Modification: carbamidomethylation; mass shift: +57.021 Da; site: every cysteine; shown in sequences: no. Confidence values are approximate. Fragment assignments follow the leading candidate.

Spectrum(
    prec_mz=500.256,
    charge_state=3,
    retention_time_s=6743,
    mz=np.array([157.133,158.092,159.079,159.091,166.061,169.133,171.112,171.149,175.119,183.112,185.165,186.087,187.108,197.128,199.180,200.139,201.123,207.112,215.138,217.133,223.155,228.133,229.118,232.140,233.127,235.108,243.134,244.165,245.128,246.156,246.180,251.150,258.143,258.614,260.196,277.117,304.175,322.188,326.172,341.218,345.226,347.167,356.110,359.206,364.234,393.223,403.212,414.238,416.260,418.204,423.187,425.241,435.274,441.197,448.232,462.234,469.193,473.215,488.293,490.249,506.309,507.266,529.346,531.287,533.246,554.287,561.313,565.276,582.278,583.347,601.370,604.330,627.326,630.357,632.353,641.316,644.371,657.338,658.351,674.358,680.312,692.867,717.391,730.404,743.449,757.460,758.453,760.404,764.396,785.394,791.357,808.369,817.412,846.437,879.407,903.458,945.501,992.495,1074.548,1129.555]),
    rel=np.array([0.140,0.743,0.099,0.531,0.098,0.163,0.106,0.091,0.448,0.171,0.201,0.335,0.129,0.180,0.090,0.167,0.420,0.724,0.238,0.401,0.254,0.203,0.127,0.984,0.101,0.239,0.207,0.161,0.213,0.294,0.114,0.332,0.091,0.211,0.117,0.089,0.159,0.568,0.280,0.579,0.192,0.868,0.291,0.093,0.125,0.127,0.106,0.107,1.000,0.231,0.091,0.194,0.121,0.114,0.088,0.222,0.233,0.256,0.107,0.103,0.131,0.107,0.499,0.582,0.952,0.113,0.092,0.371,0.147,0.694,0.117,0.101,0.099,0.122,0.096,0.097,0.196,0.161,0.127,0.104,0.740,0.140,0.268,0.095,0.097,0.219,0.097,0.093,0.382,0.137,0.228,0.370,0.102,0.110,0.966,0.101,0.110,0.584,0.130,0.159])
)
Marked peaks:
mz,ion
158.092,a2
159.091,imm W
175.119,y1
186.087,b2
232.140,y2
245.128,b5-H2O 2+
258.614,y4-NH3 2+
322.188,AIH internal
347.167,y3
364.234,IHI internal
393.223,AAIH internal
507.266,b5
533.246,y4
565.276,y9 2+
657.338,y11 2+
674.358,b7-NH3
680.312,y5
692.867,y12 2+
791.357,y6-NH3
808.369,y6
879.407,y7
992.495,y8
1129.555,y9
Interpretation: NAAIHIAQFWDGR 0.99
Molecular formula: C68H99N21O18 | Calculated mass: 1497.7477 Da | Explained intensity: 39% | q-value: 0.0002 | Protein match: Cytochrome c peroxidase (cpx, O66533) | Location: 107-119 | Taxon: Aquifex aeolicus | Observed mass: 1497.746 Da | Termini: one end was not made by the enzyme

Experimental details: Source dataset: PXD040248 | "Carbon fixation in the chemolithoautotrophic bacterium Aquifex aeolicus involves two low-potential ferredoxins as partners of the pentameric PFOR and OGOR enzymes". Derived from Aquifex aeolicus. Sample details: strain: VF5; material: cells; medium: SME mineral medium with thiosulfate under H2/CO2; time: late exponential phase; extract: total protein extract (5% SDS), S-Trap digestion. The digestion used trypsin. For these measurements the instrument was Q Exactive and fragmentation was done by HCD.